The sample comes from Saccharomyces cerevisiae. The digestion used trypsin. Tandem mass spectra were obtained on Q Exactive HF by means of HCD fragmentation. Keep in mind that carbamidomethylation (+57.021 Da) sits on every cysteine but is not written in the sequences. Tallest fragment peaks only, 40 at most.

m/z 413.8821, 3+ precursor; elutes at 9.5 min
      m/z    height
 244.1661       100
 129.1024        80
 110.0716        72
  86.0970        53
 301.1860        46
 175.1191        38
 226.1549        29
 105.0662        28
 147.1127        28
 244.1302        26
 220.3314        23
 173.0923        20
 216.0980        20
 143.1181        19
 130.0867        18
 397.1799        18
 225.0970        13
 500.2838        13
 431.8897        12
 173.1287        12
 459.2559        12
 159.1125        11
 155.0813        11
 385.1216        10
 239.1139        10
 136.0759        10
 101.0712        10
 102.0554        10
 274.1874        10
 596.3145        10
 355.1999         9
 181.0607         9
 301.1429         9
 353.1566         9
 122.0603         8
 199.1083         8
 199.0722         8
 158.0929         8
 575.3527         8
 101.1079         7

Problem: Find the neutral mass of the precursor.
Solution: Computed: 1238.624 Da. Method: (m/z − 1.00728) × 3.

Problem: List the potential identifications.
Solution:
#1 VSQESLHSQPK (99%)

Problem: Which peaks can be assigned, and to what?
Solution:
- 147.1127: y1 +K
- 244.1661: y2 +P
- 459.2559: y4 +SQ
- 596.3145: y5 +H
- 355.1999: y6(2+) +L
- 129.1024: y1-H2O
- 130.0867: y1-NH3
- 226.1549: y2-H2O
- 159.1125: a2
- 353.1566: internal HSQ
- 86.0970: L/I immonium
- 101.0712: Q immonium
- 101.1079: K immonium
- 102.0554: E immonium
- 110.0716: H immonium

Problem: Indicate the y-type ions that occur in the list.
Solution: y1, y2, y4, y5 and y6.

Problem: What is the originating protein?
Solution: Eisosome protein SEG1 (SEG1, Q04279), residues 234 to 244.

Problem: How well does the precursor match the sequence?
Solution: The theoretical m/z is 413.8824, which gives an error of -0.8 ppm.